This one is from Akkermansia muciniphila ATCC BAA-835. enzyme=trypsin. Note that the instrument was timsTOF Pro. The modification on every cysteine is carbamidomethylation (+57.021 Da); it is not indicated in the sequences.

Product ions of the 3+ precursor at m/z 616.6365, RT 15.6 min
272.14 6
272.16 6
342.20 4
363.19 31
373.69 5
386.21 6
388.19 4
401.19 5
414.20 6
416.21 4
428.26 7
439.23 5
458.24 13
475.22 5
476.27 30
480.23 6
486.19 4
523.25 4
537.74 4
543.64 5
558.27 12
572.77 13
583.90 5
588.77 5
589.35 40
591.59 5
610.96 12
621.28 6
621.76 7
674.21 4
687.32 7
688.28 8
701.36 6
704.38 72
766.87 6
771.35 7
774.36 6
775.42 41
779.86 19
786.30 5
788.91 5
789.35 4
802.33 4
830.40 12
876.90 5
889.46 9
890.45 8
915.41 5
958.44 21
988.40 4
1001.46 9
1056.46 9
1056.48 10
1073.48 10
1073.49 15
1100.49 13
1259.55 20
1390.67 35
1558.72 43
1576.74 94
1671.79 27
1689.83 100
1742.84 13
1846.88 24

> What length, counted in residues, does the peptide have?
The peptide is 16 residues long.

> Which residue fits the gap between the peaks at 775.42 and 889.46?
The gap comes to 114.04. The residue that fits is asparagine (N), residue mass 114.04.

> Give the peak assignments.
272.16 is b3, 363.19 is y3, 414.20 is internal NADI, 458.24 is b4, 476.27 is y4, 480.23 is b8++, 572.77 is b10++, 589.35 is y5, 610.96 is precursor-NH3+++, 621.28 is b11-H2O++, 621.76 is b11-NH3++, 687.32 is y12-NH3++, 701.36 is b6, 704.38 is y6, 775.42 is y7, 779.86 is y13-H2O++, 830.40 is b7, 889.46 is y8, 1001.46 is y9-NH3, 1056.46 is b9-NH3, 1073.49 is b9, 1259.55 is b11, 1390.67 is y12, 1558.72 is y13-H2O, 1576.74 is y13, 1689.83 is y14, 1742.84 is y15-H2O

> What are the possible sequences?
SALWKDEENADIITDK
Confidence: 0.99

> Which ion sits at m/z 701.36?
That's b6 at m/z 701.36, in other words the first 6 residues (SALWKD), charge 1+.